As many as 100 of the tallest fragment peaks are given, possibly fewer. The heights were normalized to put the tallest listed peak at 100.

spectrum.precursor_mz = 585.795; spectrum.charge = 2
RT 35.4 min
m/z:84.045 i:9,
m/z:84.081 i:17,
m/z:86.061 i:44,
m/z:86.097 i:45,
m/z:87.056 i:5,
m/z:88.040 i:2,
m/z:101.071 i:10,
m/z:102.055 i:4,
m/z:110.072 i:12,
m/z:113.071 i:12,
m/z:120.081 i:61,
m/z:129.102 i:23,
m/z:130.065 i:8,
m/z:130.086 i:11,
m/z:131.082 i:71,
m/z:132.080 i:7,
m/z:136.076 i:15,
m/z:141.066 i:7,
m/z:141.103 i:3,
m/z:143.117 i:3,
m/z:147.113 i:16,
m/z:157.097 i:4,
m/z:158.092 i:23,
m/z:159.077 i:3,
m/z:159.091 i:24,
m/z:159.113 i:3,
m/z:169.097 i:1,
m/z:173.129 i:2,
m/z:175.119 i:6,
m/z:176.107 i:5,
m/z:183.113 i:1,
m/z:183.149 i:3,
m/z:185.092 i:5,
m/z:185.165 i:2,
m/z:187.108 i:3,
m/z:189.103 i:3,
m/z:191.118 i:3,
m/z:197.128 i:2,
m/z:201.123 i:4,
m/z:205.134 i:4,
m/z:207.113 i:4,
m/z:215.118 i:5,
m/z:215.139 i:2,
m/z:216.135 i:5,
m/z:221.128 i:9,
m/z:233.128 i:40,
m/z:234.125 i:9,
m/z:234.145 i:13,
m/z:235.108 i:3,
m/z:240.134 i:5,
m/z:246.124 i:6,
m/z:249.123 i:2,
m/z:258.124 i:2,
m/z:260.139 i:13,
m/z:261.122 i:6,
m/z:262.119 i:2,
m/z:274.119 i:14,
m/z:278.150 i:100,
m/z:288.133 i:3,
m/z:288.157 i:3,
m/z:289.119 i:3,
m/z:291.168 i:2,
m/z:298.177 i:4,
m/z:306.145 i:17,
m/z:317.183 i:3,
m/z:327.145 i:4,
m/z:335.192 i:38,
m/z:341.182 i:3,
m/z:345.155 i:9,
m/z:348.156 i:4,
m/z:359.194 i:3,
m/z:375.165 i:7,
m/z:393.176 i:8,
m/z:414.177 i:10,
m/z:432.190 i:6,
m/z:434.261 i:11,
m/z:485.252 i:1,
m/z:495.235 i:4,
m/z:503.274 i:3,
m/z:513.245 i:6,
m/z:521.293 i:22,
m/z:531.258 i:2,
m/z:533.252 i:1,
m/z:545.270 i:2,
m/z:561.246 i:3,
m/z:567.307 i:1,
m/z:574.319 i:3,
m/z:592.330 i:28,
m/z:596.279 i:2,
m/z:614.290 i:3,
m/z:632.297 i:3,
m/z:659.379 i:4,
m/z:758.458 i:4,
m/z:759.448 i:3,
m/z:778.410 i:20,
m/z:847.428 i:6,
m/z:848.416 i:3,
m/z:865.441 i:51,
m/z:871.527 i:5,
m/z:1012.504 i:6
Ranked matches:
1) (cam)-TFSWASVTSK (80%)
Labelled peaks:
278.150  a(2)
131.082  a(1)
120.081  imm(F)
865.441  y(8)
335.192  y(3)
592.330  y(6)
159.091  imm(W)
129.102  y(1)-H2O
521.293  y(5)
778.410  y(7)
306.145  b(2)
84.081  imm(K-NH3)
147.113  y(1)
274.119  internal SW
234.145  y(2)
130.086  y(1)-NH3
434.261  y(4)
345.155  internal SWA
393.176  b(3)
375.165  b(3)-H2O
1012.504  y(9)
432.190  internal SWAS
246.124  internal SW-CO
847.428  y(8)-H2O
216.135  y(2)-H2O
327.145  internal SWA-H2O
201.123  internal VT
207.113  internal FS-CO
187.108  internal SV
159.113  internal SV-CO
235.108  internal FS
561.246  b(4)-H2O
317.183  y(3)-H2O
359.194  internal ASVT
848.416  y(8)-NH3
288.133  b(2)-H2O
574.319  y(6)-H2O
288.157  y(6)-NH3^2
159.077  b(1)
258.124  internal WA
173.129  internal VT-CO
183.113  internal VT-H2O
169.097  internal SV-H2O

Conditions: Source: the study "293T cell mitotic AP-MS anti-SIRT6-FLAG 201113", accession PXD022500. Sampled organism(s): Homo sapiens. Sample details: strain: HEK293T; material: cells; treatment: paclitaxel (mitotic arrest); time: mitosis; medium: DMEM with 10% fetal bovine serum; extract: anti-FLAG immunoprecipitation, in-gel digest. Proteins were digested with trypsin. How were the spectra acquired? On Q Exactive HF, using HCD.